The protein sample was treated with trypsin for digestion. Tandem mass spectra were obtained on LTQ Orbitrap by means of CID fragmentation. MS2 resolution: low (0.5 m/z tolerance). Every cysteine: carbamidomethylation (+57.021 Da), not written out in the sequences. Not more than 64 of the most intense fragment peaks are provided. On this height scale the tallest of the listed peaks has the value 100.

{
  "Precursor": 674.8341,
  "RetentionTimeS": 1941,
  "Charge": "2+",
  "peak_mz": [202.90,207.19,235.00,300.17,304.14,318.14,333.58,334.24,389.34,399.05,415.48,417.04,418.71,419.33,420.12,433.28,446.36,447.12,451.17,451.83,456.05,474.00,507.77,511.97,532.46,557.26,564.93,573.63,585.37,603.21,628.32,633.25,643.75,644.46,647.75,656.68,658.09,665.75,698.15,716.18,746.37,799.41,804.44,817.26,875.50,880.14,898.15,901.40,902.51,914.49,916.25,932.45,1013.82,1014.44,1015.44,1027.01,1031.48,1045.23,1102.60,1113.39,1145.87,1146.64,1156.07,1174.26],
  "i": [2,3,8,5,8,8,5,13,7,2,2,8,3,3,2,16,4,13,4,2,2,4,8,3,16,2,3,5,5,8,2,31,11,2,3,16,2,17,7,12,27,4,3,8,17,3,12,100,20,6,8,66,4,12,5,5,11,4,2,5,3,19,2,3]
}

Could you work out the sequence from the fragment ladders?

The 2+ precursor at m/z 674.8341 corresponds to a neutral mass of 1347.654 Da.

From the C-terminus, the y series, with water plus one proton (19.018) as its origin:
y2 304.14: +285.12 = a gap (could be E + R, or V + W, in either order)
y3 433.28: +129.14 = E
y4 532.46: +99.18 = V
y5 633.25: +100.79 = T
y6 746.37: +113.12 = L/I
y7 875.50: +129.13 = E
y8 932.45: +56.95 = G
y9 1031.48: +99.03 = V
y10 1146.64: +115.16 = D
What is left from the last y ion to MH+: 202.02 = a gap (could be A + M, or D + S, or T + T, in either order)

b series, N-terminal residue first, counted from a proton (1.007):
b2 202.90: +201.89 = a gap (could be A + M, or D + S, or T + T, in either order)
b3 318.14: +115.24 = D
b4 417.04: +98.90 = V
b5 474.00: +56.96 = G
b6 603.21: +129.21 = E
b7 716.18: +112.97 = L/I
b8 817.26: +101.08 = T
b9 916.25: +98.99 = V
Last b ion to MH+ minus water: 414.40 = an unresolved gap

Reading, N- to C-terminus: <201.89>DVGELTVE<285.12> (unresolved stretches are given as masses). Leu and Ile weigh the same, so both are written L.

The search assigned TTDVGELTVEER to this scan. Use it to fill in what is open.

201.89 Da is TT, whose residues add up to 202.095.
285.12 Da is ER, whose residues add up to 285.144.
The peptide's calculated mass is 1347.652 Da.

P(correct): 99%
Identified fragments: y8 = 932.45, y5 = 633.25, y6 = 746.37, y10 = 1146.64, parent-H2O++ = 665.75, y7 = 875.50, y3 = 433.28, y4 = 532.46, b7 = 716.18, y9-NH3 = 1014.44, y9 = 1031.48, b6 = 603.21, b9 = 916.25, b8 = 817.26, b3 = 318.14, b4 = 417.04, y2 = 304.14, y8-H2O = 914.49, y9-NH3 M+1 = 1015.44, b3-H2O = 300.17, b6-H2O = 585.37, b8-H2O = 799.41, b5 = 474.00, b2 = 202.90, b5-H2O = 456.05